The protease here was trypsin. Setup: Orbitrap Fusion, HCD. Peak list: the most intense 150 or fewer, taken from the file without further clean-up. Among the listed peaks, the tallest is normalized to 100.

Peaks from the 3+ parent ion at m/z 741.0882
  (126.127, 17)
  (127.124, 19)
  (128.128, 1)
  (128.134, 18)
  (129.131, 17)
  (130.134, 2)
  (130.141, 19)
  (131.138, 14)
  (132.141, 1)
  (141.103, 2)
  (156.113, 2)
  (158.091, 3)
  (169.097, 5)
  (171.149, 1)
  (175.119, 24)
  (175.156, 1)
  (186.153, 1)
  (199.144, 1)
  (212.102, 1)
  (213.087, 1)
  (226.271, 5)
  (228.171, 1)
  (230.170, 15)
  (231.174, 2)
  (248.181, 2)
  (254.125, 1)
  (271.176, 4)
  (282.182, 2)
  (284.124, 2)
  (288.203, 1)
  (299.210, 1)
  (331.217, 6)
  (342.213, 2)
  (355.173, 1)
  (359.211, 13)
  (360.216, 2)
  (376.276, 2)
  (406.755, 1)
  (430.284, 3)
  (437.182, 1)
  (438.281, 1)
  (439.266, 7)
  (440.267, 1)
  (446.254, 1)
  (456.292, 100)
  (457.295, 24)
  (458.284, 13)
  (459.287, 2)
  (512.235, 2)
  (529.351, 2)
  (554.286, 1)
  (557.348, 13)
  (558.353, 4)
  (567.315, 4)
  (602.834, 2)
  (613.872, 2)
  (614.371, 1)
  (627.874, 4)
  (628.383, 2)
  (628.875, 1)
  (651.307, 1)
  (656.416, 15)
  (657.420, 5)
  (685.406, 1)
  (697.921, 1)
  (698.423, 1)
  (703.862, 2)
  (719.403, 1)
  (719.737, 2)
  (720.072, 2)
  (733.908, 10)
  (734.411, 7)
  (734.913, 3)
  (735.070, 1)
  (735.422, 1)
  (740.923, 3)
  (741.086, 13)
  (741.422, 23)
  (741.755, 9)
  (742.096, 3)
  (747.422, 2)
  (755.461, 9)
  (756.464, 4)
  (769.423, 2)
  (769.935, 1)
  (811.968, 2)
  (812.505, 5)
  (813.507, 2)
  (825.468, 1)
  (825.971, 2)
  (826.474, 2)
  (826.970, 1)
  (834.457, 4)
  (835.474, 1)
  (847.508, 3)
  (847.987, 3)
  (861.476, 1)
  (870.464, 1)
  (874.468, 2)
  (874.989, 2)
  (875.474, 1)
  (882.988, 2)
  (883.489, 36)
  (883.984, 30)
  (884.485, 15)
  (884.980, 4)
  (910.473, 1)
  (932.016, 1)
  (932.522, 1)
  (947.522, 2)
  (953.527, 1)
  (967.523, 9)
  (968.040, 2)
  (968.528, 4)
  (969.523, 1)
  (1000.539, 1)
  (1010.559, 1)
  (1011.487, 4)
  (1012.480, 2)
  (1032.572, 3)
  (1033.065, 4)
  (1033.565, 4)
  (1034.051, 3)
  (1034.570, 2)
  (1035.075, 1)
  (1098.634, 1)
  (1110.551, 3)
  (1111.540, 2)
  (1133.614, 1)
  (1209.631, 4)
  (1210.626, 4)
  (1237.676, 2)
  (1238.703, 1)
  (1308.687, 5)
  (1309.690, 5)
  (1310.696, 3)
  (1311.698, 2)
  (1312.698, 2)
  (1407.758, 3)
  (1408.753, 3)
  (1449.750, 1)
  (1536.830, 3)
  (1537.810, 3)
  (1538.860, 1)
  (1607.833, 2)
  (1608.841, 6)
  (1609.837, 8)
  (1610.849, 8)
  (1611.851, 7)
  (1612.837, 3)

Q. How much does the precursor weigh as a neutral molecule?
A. In daltons, 2220.243, from (m/z − 1.00728) × 3.

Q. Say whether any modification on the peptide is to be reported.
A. Yes, modified as follows: a TMT 6/10/11-plex tag on the N-terminus.

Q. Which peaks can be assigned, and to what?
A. {"175.119": "y1", "288.203": "y2", "456.292": "y4", "870.464": "y8", "967.523": "y9", "1237.676": "y11", "359.211": "b1", "458.284": "b2", "557.348": "b3", "656.416": "b4", "812.505": "b6", "1098.634": "b9", "627.874": "b10²⁺", "733.908": "b12²⁺", "769.423": "b13²⁺", "825.971": "b14²⁺", "883.489": "b15²⁺", "932.016": "b16²⁺", "158.091": "y1-NH3", "271.176": "y2-NH3", "342.213": "y3-NH3", "438.281": "y4-H2O", "439.266": "y4-NH3", "554.286": "y5-NH3", "1449.750": "y14-NH3", "874.468": "b15-H2O²⁺", "331.217": "a1", "430.284": "a2", "529.351": "a3", "735.070": "p-H2O³⁺", "741.086": "p³⁺", "141.103": "int. PA-CO", "169.097": "int. PA", "171.149": "int. VV-CO", "199.144": "int. VV", "213.087": "int. PD", "282.182": "int. PAL", "284.124": "int. PDA", "512.235": "int. PDALD", "230.170": "intact tag", "126.127": "tag reporter", "127.124": "tag reporter", "128.128": "tag reporter", "128.134": "tag reporter", "129.131": "tag reporter", "130.134": "tag reporter", "130.141": "tag reporter", "131.138": "tag reporter", "132.141": "tag reporter 13C", "231.174": "intact tag 13C", "360.216": "b1 13C", "440.267": "y4-NH3 13C", "457.295": "y4 13C", "459.287": "b2 13C", "558.353": "b3 13C", "657.420": "b4 13C", "734.411": "b12²⁺ 13C", "734.913": "b12²⁺ 13C2", "741.422": "p³⁺ 13C", "741.755": "p³⁺ 13C2", "742.096": "p³⁺ 13C3", "813.507": "b6 13C", "826.474": "b14²⁺ 13C", "826.970": "b14²⁺ 13C2", "883.984": "b15²⁺ 13C", "884.485": "b15²⁺ 13C2", "884.980": "b15²⁺ 13C3", "932.522": "b16²⁺ 13C", "968.528": "y9 13C", "969.523": "y9 13C2"}

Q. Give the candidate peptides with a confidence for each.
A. (+229.16)-EVVVVGATNRPDALDPALR
Conf.: almost certain

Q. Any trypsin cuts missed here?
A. Zero.

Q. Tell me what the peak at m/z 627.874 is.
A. The ion b10²⁺ accounts for m/z 627.874: the first 10 residues (EVVVVGATNR), charge 2+.

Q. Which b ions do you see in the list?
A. b1, b2, b3, b4, b6, b9, b10, b12, b13, b14, b15 and b16.